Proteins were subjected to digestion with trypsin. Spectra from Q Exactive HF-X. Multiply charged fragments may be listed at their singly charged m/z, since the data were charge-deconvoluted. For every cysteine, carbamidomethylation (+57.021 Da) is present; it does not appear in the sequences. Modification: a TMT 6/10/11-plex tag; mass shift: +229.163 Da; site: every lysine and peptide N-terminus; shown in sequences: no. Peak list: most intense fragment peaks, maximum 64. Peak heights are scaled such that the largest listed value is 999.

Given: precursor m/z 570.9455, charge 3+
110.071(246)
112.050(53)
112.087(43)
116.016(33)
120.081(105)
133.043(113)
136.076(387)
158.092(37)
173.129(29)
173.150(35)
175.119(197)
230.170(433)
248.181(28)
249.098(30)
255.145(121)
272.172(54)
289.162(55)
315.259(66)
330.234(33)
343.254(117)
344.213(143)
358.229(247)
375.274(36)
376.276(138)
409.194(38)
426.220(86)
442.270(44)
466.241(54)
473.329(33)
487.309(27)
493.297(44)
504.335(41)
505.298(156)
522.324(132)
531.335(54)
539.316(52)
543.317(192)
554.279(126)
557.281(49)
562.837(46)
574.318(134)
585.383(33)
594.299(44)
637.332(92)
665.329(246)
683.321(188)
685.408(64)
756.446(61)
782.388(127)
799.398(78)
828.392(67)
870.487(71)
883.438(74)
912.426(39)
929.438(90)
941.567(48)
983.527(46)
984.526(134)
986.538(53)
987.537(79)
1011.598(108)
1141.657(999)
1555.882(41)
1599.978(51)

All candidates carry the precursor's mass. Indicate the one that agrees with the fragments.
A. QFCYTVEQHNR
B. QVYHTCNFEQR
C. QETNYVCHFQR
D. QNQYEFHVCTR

It's A: QFCYTVEQHNR. How many b and y ions match? 12 for A, 2 for B, 2 for C and 2 for D.

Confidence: 0.99
Assignments:
immonium H 110.071
immonium R-NH3 112.087
immonium F 120.081
immonium C(cam) 133.043
immonium Y 136.076
y1-NH3 158.092
y1 175.119
intact tag 230.170
y2 289.162
a1 330.234
b1 358.229
y3-NH3 409.194
y3 426.220
b2 505.298
y4 554.279
a3 637.332
b3 665.329
y5 683.321
y6 782.388
b4 828.392
y7 883.438
b5 929.438